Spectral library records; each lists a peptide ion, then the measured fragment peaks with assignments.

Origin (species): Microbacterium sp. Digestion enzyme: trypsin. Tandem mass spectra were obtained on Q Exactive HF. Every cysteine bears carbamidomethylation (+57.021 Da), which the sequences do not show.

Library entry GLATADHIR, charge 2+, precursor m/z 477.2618
70.066 177
72.082 337
74.061 42 immonium T
84.045 31
84.082 75
86.097 516 immonium L/I
100.076 25
102.055 23
110.072 41 immonium H
112.088 23 immonium R-NH3
120.082 94
129.103 75
136.076 43
143.105 34
143.118 999 a2
145.098 119 internal-AT-CO
155.082 31 internal-AT-H2O
167.055 25
171.113 635 b2
173.092 143 internal-AT
173.129 24
175.119 355 y1
191.119 43
197.129 39
212.923 40
230.121 24
235.118 24
239.096 31
240.096 33
242.151 111 b3
288.205 35 y2
296.107 24
303.215 24
370.121 32
374.251 87
425.262 277 y3
540.291 122 y4
611.328 213 y5
712.380 224 y6
783.411 245 y7
Chance of being right: 0.99